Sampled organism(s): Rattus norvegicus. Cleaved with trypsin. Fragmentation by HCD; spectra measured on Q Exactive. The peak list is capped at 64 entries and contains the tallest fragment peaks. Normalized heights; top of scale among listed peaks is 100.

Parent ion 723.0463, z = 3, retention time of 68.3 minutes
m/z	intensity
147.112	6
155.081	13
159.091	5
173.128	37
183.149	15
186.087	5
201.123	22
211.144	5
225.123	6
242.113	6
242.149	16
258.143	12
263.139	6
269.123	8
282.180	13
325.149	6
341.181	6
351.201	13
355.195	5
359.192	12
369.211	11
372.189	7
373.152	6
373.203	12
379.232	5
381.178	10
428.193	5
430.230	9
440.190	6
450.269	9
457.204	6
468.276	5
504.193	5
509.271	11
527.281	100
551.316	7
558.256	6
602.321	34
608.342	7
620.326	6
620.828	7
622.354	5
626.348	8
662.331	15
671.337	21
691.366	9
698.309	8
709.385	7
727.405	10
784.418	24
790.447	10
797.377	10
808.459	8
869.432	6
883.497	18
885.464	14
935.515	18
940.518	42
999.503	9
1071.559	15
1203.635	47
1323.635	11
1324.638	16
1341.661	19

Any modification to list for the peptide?
No, there is none to report.

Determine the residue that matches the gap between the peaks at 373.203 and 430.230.
A gap of 57.027 fits glycine (G), residue mass 57.021.

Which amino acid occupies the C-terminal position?
Lysine, symbol K.

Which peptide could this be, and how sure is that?
TVGTPIASVPGSTNTGTVPGPEK
Certainty: almost certain

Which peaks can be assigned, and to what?
y1 at 147.11; y3 at 373.20; y4 at 430.23; y5 at 527.28; y6 at 626.35; y8 at 784.42; y9 at 885.46; y10 at 999.50; y14 at 1341.66; y14²⁺ at 671.34; b2 at 201.12; b3 at 258.14; b4 at 359.19; b8 at 727.41; y3-H2O at 355.20; y5-H2O at 509.27; y6-H2O at 608.34; y14-NH3 at 1324.64; y14-H2O²⁺ at 662.33; b4-H2O at 341.18; b6-H2O at 551.32; b7-H2O at 622.35; b8-H2O at 709.39; b9-H2O at 808.46; a2 at 173.13; internal PG at 155.08; internal PI-CO at 183.15; internal PI at 211.14; internal PGS at 242.11; internal PIA at 282.18; internal VPGP at 351.20; internal GTPI at 369.21; internal PGPE at 381.18; internal PGSTN at 457.20

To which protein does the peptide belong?
26S proteasome non-ATPase regulatory subunit 1 (Psmd1, O88761), residues 270 to 292.